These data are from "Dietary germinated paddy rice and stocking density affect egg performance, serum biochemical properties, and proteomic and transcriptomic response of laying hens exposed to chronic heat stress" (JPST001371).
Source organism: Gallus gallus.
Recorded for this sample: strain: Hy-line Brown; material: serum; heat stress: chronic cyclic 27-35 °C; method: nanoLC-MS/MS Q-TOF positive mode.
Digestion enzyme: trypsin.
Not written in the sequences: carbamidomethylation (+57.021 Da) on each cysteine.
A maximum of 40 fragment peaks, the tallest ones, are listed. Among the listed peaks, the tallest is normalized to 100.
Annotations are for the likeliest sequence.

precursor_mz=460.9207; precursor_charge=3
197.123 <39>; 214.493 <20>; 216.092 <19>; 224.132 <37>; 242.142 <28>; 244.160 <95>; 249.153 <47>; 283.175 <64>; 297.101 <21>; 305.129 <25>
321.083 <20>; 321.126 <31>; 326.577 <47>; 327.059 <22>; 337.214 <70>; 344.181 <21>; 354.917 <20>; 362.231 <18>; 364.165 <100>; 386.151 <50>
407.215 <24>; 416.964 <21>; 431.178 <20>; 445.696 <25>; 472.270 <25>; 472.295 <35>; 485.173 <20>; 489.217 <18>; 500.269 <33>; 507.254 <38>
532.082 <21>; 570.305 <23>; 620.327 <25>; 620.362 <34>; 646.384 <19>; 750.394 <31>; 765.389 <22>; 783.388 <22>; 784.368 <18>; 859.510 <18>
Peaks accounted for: [(244.160, "y2"), (407.215, "y3"), (750.394, "y6"), (570.305, "y9++"), (242.142, "b2"), (224.132, "b2-H2O"), (337.214, "b3-H2O"), (500.269, "b4-H2O"), (344.181, "internal SQK")]
Peptide candidates:
#1 QLIYLSQKYPK (prob. 90%)
Modified residues: none | Cleavages seen: 4 of 10 | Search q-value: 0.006 | Source protein: Albumin (ALB, P19121) | Residues: 243-253 | Neutral mass: 1379.740 Da | Order not shown by the fragments: Q1-L2, I3-L5, S6-K8, P10-K11